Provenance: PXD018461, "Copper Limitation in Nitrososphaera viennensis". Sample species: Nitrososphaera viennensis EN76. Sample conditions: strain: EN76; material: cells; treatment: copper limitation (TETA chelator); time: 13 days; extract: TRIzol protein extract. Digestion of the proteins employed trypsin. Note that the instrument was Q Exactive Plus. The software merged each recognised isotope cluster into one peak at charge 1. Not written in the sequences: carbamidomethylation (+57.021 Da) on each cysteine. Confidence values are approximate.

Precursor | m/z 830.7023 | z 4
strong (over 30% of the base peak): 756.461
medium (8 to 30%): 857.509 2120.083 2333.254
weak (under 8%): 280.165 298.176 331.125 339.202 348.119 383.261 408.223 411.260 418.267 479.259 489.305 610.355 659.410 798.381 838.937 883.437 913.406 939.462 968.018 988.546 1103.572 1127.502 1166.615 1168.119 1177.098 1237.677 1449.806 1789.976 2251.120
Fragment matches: 418.267 = y4, 489.305 = y5, 659.410 = y7, 756.461 = y8, 857.509 = y9, 988.546 = y10, 1103.572 = y11, 1449.806 = b13, 1166.615 = b22 2+, 280.165 = internal PSL-H2O, 298.176 = internal PSL, 331.125 = internal SGAD, 339.202 = internal PGLA, 348.119 = internal DMT, 411.260 = internal PSLI
Likeliest peptide: IVPSLIQTGKFQHPWVGISGADMTPGLASALK
Match confidence: 90%
Also possible: none found
Modified residues: none
Calculated monoisotopic mass: 3318.7799 Da
Intensity explained: 66%
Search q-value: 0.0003